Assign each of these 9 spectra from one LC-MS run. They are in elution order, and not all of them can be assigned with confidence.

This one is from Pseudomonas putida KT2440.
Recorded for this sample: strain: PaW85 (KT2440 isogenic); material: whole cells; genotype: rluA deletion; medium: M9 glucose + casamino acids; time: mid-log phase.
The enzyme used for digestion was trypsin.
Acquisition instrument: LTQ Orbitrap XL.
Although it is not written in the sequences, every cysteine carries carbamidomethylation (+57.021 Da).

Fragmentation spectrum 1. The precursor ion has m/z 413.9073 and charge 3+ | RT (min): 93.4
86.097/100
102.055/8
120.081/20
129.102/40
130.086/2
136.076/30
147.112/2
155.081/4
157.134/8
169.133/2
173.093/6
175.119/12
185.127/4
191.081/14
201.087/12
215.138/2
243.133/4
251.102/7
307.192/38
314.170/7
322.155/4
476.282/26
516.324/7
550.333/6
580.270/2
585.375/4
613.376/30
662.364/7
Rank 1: EALEALPGVGRK
Posterior probability: 0.90
Formula: C54H94N16O17; Theoretical neutral mass: 1238.6983 Da; Backbone bonds with an ion: 5 of 11; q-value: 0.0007; Protein's organism: Pseudomonas putida
Fragment matches:
m/z 86.097: immonium L/I
m/z 102.055: a1
m/z 129.102: y1-H2O
m/z 130.086: y1-NH3
m/z 147.112: y1
m/z 155.081: int(PG)
m/z 157.134: int(AL-CO)
m/z 173.093: a2
m/z 185.127: int(AL)
m/z 201.087: b2
m/z 215.138: int(LE-CO)
m/z 243.133: int(LE)
m/z 307.192: y6^2+
m/z 314.170: b3
m/z 516.324: y5
m/z 613.376: y6

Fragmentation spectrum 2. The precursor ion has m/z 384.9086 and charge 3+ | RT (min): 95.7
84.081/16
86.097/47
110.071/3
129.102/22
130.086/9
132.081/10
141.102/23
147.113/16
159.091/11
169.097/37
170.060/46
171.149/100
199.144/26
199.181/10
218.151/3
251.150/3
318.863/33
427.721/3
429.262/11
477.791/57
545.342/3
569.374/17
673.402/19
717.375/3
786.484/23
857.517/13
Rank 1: VVPALQELRK
Posterior probability: 0.99
Formula: C52H93N15O14; Theoretical neutral mass: 1151.7026 Da; Backbone bonds with an ion: 6 of 9; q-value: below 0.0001; Protein's organism: Pseudomonas putida
Fragment matches:
m/z 84.081: immonium K-NH3
m/z 86.097: immonium L/I
m/z 129.102: y1-H2O
m/z 130.086: y1-NH3
m/z 141.102: int(PA-CO)
m/z 147.113: y1
m/z 169.097: int(PA)
m/z 171.149: a2
m/z 199.144: b2
m/z 318.863: y8^3+
m/z 429.262: y7^2+
m/z 477.791: y8^2+
m/z 545.342: y4
m/z 673.402: y5
m/z 786.484: y6
m/z 857.517: y7

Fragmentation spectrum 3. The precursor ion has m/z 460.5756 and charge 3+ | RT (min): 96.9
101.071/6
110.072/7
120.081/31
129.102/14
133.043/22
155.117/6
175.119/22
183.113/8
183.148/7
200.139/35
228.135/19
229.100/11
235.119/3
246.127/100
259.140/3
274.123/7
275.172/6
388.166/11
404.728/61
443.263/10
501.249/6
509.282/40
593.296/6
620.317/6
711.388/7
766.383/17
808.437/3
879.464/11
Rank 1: CINLLEQPHAGK
Posterior probability: 0.99
Formula: C59H98N18O18S; Theoretical neutral mass: 1378.7027 Da; Backbone bonds with an ion: 6 of 11; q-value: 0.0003; Protein's organism: Pseudomonas putida
Fragment matches:
m/z 101.071: immonium Q
m/z 110.072: immonium H
m/z 129.102: y1-H2O
m/z 133.043: a1
m/z 200.139: int(IN-CO)
m/z 228.135: int(IN)
m/z 235.119: int(PH)
m/z 246.127: a2
m/z 274.123: b2
m/z 275.172: y3
m/z 388.166: b3
m/z 501.249: b4
m/z 509.282: y5
m/z 620.317: y6-NH3
m/z 766.383: y7
m/z 879.464: y8

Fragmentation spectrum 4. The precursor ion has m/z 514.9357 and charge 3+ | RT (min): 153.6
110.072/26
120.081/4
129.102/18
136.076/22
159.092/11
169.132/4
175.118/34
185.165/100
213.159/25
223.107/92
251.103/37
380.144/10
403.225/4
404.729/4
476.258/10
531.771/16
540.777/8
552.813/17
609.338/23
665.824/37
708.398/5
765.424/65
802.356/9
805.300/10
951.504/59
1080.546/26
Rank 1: IVSYEWGEYIKR
Posterior probability: 0.75
Lower-ranked matches: IVSYEWGEYLKR (0.25)
Fragment matches under the best match:
m/z 136.076: immonium Y
m/z 159.092: immonium W
m/z 175.118: y1
m/z 185.165: a2
m/z 213.159: b2
m/z 223.107: int(SY-CO)
m/z 251.103: int(SY)
m/z 380.144: int(SYE)
m/z 476.258: y7^2+
m/z 531.771: y8-H2O^2+
m/z 540.777: y8^2+
m/z 665.824: y10^2+
m/z 708.398: y5
m/z 765.424: y6
m/z 951.504: y7
m/z 1080.546: y8

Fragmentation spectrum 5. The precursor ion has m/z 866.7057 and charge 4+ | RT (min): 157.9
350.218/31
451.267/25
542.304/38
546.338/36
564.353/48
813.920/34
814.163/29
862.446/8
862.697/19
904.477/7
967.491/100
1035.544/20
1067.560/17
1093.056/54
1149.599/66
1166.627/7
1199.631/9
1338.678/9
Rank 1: VLHTLPQDYVIDNQEGVREPLGMSGVRLEAK
Posterior probability: 0.90
Formula: C151H247N43O48S; Theoretical neutral mass: 3462.7929 Da; Backbone bonds with an ion: 8 of 30; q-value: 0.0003; Protein's organism: Pseudomonas putida
Fragment matches:
m/z 350.218: b3
m/z 451.267: b4
m/z 546.338: b5-H2O
m/z 564.353: b5
m/z 862.446: prec-NH3^4+
m/z 862.697: prec-NH3^4+ isotope
m/z 904.477: b8
m/z 967.491: y26^3+
m/z 1035.544: y19^2+
m/z 1067.560: b9
m/z 1093.056: y20^2+
m/z 1149.599: y21^2+
m/z 1166.627: b10

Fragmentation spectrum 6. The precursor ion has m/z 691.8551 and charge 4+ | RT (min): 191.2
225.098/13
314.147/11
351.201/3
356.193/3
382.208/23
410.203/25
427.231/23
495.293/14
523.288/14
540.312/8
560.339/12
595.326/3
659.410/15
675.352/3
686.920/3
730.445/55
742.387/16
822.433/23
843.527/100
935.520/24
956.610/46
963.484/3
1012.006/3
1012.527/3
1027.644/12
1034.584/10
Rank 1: SHKIEFPCDDYPIKVIGDTVVGFK
Posterior probability: 0.90
Formula: C127H194N30O37S; Theoretical neutral mass: 2763.3942 Da; Backbone bonds with an ion: 9 of 23; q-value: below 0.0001; Protein's organism: Pseudomonas putida
Fragment matches:
m/z 225.098: b2
m/z 351.201: y3
m/z 595.326: b5
m/z 686.920: y13^2+
m/z 742.387: b6
m/z 822.433: y8
m/z 935.520: y9
m/z 963.484: y17^2+
m/z 1012.006: y18^2+
m/z 1034.584: y10

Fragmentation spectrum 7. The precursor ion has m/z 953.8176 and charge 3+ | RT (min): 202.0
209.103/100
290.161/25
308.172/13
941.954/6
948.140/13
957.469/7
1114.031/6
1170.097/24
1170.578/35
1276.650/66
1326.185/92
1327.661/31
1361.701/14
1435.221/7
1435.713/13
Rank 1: HAVGGVLETLPASMAFLCPNVNSYRR
Posterior probability: 0.60
Fragment matches:
m/z 209.103: b2
m/z 290.161: b3-H2O
m/z 308.172: b3
m/z 941.954: y16^2+
m/z 948.140: prec-NH3^3+
m/z 1170.097: y20^2+
m/z 1276.650: y23^2+
m/z 1326.185: y24^2+
m/z 1361.701: y25^2+

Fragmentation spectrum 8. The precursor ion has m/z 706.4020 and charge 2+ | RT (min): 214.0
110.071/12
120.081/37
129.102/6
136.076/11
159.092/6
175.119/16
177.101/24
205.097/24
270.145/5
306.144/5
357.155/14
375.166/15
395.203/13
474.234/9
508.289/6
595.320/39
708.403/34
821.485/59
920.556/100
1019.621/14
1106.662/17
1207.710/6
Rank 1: GFTSVVILSLGYR
Posterior probability: 0.95
Formula: C66H106N16O18; Theoretical neutral mass: 1410.7871 Da; Backbone bonds with an ion: 10 of 12; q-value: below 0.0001; Protein's organism: Pseudomonas putida
Fragment matches:
m/z 120.081: immonium F
m/z 136.076: immonium Y
m/z 175.119: y1
m/z 177.101: a2
m/z 205.097: b2
m/z 306.144: b3
m/z 375.166: b4-H2O
m/z 395.203: y3
m/z 474.234: b5-H2O
m/z 508.289: y4
m/z 595.320: y5
m/z 708.403: y6
m/z 821.485: y7
m/z 920.556: y8
m/z 1019.621: y9
m/z 1106.662: y10
m/z 1207.710: y11

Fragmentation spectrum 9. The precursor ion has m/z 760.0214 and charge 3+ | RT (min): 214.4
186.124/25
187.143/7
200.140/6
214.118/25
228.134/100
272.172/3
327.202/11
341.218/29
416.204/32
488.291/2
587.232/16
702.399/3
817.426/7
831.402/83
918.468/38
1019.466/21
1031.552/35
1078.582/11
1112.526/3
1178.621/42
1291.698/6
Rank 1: NVLQPMGWDAFGMPAENAAMK
Posterior probability: 0.90
Formula: C100H152N26O29S3; Theoretical neutral mass: 2277.0381 Da; Backbone bonds with an ion: 5 of 20; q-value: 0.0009; Protein's organism: Pseudomonas putida
Fragment matches:
m/z 186.124: a2
m/z 214.118: b2
m/z 327.202: b3
m/z 416.204: y8^2+
m/z 587.232: int(PMGWD)
m/z 831.402: y8
m/z 1019.466: y10
m/z 1112.526: b10
Another precursor seems to contribute: LNIFLTDLSHFAK, 2+, precursor 759.92. Ions: b2 228.134, b3 341.218, y8 918.468, y9 1031.552, y10 1178.621, y11 1291.698